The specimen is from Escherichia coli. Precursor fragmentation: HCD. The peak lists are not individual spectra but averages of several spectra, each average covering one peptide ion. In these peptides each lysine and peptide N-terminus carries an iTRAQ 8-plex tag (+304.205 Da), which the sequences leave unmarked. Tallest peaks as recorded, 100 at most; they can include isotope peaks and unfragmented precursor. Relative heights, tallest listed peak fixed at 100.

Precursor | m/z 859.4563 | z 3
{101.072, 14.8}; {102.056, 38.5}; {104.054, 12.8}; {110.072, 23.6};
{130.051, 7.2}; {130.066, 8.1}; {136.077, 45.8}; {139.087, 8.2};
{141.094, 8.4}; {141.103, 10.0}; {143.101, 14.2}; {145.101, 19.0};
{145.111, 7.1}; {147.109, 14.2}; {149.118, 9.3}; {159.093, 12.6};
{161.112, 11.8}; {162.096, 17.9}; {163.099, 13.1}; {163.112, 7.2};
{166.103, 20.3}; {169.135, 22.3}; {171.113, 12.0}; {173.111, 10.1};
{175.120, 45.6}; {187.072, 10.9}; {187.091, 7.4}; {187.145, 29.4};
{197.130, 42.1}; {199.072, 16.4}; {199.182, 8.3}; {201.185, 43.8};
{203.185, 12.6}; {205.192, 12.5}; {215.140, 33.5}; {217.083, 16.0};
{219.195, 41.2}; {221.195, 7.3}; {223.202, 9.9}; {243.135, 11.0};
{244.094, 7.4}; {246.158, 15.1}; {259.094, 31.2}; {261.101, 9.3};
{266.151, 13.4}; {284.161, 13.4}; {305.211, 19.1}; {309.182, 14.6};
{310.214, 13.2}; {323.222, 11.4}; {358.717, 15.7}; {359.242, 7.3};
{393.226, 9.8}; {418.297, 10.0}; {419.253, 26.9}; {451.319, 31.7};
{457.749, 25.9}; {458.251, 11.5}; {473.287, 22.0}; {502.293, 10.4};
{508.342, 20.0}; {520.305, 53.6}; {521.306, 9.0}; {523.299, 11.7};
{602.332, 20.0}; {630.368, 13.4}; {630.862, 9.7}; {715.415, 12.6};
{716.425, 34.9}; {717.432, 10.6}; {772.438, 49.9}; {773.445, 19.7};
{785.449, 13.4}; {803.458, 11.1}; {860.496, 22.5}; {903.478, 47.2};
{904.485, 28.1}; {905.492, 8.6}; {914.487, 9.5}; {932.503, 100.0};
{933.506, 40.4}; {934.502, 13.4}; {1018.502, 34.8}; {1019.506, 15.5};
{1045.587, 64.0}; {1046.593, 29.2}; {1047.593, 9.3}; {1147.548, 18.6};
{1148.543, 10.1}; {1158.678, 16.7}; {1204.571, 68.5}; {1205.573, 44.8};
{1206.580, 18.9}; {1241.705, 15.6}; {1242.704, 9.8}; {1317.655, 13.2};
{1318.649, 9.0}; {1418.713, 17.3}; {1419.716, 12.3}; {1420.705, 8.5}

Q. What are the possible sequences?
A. NTPVSELITLGEN(deam)MGLENLAR
Posterior probability: 0.99
Competing matches: nothing close

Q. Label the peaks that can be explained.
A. immonium E (102.056) | immonium M (104.054) | PV-CO internal (169.135) | LG internal (171.113) | y1 (175.120) | GE internal (187.072) | IT-CO internal (187.145) | PV internal (197.130) | SE-H2O internal (199.072) | IT internal (215.140) | SE internal (217.083) | EL internal (243.135) | EN internal (244.094) | y2 (246.158) | PVS-H2O internal (266.151) | PVS internal (284.161) | cleaved tag (305.211) | y3 (359.242) | b1 (419.253) | y4 (473.287) | b2-H2O (502.293) | b2 (520.305) | b2 M+1 (521.306) | y5 (602.332) | y6 (715.415) | b4 (716.425) | b4 M+1 (717.432) | y7 (772.438) | y7 M+1 (773.445) | b5-H2O (785.449) | b5 (803.458) | y8 (903.478) | y8 M+1 (904.485) | y8 M+2 (905.492) | b6-H2O (914.487) | b6 (932.503) | b6 M+1 (933.506) | b6 M+2 (934.502) | y9 (1018.502) | y9 M+1 (1019.506) | b7 (1045.587) | b7 M+1 (1046.593) | b7 M+2 (1047.593) | y10 (1147.548) | y10 M+1 (1148.543) | b8 (1158.678) | y11 (1204.571) | y11 M+1 (1205.573) | y11 M+2 (1206.580) | b9-H2O (1241.705) | b9-H2O M+1 (1242.704) | y12 (1317.655) | y12 M+1 (1318.649) | y13 (1418.713) | y13 M+1 (1419.716) | y13 M+2 (1420.705)

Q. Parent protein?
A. Transcription termination factor Rho (rho, P0AG30), residues 8 to 28.